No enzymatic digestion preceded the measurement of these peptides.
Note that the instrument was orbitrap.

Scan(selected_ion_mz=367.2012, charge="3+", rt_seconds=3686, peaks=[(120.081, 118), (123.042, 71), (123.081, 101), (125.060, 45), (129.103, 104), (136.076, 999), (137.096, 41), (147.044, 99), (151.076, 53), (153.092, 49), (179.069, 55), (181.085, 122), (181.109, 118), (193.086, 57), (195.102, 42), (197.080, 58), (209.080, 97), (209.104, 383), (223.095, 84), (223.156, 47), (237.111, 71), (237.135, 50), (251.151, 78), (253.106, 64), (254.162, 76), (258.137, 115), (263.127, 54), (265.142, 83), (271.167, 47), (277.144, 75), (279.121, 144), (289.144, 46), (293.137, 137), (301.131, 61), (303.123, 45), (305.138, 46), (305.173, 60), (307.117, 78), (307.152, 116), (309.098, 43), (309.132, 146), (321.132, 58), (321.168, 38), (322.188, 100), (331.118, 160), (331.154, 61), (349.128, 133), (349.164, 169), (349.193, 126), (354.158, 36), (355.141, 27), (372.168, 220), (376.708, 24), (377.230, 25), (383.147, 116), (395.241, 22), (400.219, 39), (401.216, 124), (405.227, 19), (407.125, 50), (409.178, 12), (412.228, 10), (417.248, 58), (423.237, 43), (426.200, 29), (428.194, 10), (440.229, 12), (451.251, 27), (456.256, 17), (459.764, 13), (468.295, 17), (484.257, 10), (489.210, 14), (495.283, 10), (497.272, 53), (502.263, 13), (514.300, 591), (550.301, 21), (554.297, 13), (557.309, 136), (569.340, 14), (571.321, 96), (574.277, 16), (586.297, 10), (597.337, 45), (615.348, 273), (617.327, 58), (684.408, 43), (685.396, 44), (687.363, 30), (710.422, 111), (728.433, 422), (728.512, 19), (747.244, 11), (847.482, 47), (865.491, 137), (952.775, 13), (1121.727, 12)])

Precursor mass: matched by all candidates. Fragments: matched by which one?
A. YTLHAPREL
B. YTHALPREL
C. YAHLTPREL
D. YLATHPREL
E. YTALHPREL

Candidate C. Matched b and y ion counts: 4 for A, 4 for B, 7 for C, 5 for D and 3 for E.

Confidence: confident
Annotated peaks:
136.076 → imm. Y
322.188 → AHL internal
354.158 → b3-H2O+
372.168 → b3+
400.219 → y3-NH3+
417.248 → y3+
423.237 → AHLT internal
459.764 → y8-H2O++
468.295 → LTPR internal
484.257 → TPRE internal
497.272 → y4-NH3+
514.300 → y4+
550.301 → parent++
586.297 → b5+
597.337 → y5-H2O+
615.348 → y5+
710.422 → y6-H2O+
728.433 → y6+
847.482 → y7-H2O+
865.491 → y7+